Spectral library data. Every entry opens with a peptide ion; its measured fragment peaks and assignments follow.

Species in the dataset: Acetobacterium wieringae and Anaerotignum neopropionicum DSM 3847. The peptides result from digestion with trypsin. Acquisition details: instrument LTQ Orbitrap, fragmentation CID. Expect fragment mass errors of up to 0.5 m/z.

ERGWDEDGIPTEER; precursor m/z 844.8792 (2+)
'286.10' '2'
'304.34' '8' = y2
'515.45' '2'
'529.24' '3' = b4
'543.85' '3'
'614.38' '4' = y5-NH3
'626.31' '27' = b5-H2O
'627.36' '4'
'631.45' '11' = y5
'632.45' '1' = y5 13C
'644.36' '29' = b5
'645.49' '2' = b5 13C
'744.32' '1'
'755.48' '1'
'759.27' '4'
'760.32' '1'
'771.87' '3'
'773.33' '5' = b6
'774.33' '1' = b6 13C
'780.54' '23' = y13²⁺
'783.60' '1'
'784.48' '1'
'791.49' '2'
'801.49' '82' = y7
'802.47' '8' = y7 13C
'812.41' '1'
'814.66' '1'
'816.32' '2'
'817.48' '1'
'818.53' '1'
'822.83' '4'
'826.37' '7'
'827.28' '25'
'827.93' '1'
'835.94' '100' = p-H2O²⁺
'836.62' '19'
'837.60' '1'
'870.35' '28' = b7-H2O
'871.46' '5'
'888.42' '50' = b7
'889.45' '4' = b7 13C
'898.40' '2' = y8-H2O
'899.36' '2'
'916.51' '7' = y8
'927.56' '1'
'929.41' '1'
'945.42' '1' = b8
'1027.40' '6' = y9-H2O
'1030.39' '2'
'1033.92' '1'
'1035.28' '3'
'1040.41' '3' = b9-H2O
'1041.59' '2' = b9-H2O 13C
'1045.62' '43' = y9
'1046.70' '1' = y9 13C
'1058.51' '9' = b9
'1142.22' '2'
'1143.55' '1'
'1160.48' '2' = y10
'1256.56' '2'
'1367.46' '8'
'1368.70' '2'
'1385.60' '9' = b12
'1386.48' '2' = b12 13C
'1403.56' '4' = y12
'1404.68' '2' = y12 13C
'1496.69' '1' = b13-H2O
'1514.63' '5' = b13
Assignment confidence: 0.99